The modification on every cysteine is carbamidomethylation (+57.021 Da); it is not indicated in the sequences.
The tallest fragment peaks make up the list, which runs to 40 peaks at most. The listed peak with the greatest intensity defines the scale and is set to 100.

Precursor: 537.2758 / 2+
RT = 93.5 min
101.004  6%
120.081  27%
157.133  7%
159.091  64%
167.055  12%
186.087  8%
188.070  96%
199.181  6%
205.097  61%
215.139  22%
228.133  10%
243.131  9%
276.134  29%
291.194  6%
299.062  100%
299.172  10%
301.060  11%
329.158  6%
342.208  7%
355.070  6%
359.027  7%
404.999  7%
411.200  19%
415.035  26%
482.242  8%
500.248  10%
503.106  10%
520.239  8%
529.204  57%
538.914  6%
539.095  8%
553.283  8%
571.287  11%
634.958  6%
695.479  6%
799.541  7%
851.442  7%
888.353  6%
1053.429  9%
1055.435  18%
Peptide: ELWAALNAW
Est. probability: 99%
PTMs: none; Precursor error: +2.7 ppm; Matched intensity: 34%; Backbone bonds with an ion: 5 of 8; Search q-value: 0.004; Source protein: Grancalcin (GCA, P28676); Protein positions: 116-124; Species: Homo sapiens; Measured neutral mass: 1072.537 Da; Specificity: one end was not made by the enzyme; Residues the ladder does not order: E1-L2, W3-A4, L6-N7
Labelled peaks:
y1	205.097
y2	276.134
b2	243.131
b4	500.248
b5	571.287
b3-H2O	411.200
b4-H2O	482.242
b8-H2O	851.442
a2	215.139
internal-ALN	299.172
internal-WAA	329.158
Imm-W	159.091

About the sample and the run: The origin of the sample is Homo sapiens. Sample details: material: tracheal aspirate; clinical group: intubated premature infant with lung injury. The protein sample was treated with trypsin for digestion. The peptide ions were fragmented by HCD; the mass spectrometer was Q Exactive.